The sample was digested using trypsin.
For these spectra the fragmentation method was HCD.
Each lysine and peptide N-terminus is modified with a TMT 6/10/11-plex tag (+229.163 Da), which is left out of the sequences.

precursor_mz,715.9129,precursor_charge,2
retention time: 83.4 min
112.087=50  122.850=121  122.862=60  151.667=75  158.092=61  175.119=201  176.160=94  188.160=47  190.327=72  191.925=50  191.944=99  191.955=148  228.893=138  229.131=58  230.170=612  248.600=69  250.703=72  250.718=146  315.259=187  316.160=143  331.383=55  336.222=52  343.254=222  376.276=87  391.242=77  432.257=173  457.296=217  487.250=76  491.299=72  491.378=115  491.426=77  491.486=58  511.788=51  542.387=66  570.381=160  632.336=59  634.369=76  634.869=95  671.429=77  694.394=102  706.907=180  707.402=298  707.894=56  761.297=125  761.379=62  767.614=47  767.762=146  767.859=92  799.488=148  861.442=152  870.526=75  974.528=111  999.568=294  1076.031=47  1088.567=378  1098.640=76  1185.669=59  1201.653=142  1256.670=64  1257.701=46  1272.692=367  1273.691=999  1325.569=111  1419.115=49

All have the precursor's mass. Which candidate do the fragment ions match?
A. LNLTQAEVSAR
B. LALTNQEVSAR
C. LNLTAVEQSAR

A, peptide LNLTQAEVSAR.

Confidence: 0.99
Labelled peaks:
- 112.087: Imm-R-NH3
- 158.092: y1-NH3
- 175.119: y1
- 229.131: y2-NH3
- 230.170: whole tag
- 315.259: a1
- 316.160: y3-NH3
- 343.254: b1
- 432.257: y4
- 457.296: b2
- 542.387: a3
- 570.381: b3
- 632.336: y6
- 671.429: b4
- 706.907: precursor-H2O++
- 707.402: precursor-NH3++
- 799.488: b5
- 861.442: y8
- 870.526: b6
- 974.528: y9
- 999.568: b7
- 1088.567: y10
- 1098.640: b8
- 1185.669: b9